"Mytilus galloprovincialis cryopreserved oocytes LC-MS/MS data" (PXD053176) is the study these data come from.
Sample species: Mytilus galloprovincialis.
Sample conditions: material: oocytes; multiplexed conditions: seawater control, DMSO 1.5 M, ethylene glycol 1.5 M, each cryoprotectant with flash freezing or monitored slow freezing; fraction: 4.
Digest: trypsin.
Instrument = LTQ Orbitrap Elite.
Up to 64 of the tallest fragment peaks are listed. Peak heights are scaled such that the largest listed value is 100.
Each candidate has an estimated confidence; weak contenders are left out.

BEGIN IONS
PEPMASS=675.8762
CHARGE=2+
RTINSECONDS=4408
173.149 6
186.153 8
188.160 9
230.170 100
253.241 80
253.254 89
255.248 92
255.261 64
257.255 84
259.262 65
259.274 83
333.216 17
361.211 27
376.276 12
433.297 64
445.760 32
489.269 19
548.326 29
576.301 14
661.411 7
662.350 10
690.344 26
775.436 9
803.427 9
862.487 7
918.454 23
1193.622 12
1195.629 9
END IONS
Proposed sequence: [TMT6plex]-MQSNIN[Deamidated]GK[TMT6plex]
Certainty: secure, 99%
Next best: nothing close
Mods: a TMT 6/10/11-plex tag on the N-terminus, deamidation on N6 and a TMT 6/10/11-plex tag on K8; Mass error: -0.0 ppm; Matched intensity: 37%; Bond coverage: 7 of 7; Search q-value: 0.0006; Protein's organism: Mytilus galloprovincialis; Residues whose order the peaks leave open: none
Peak assignments: intact tag at 230.170, y2 at 433.297, y3 at 548.326, b1 at 361.211, b4 at 690.344, b6 at 918.454, b2 at 489.269, a1 at 333.216, b3 at 576.301, y1 at 376.276, a4 at 662.350, a5 at 775.436, b5 at 803.427, y4 at 661.411, y6 at 862.487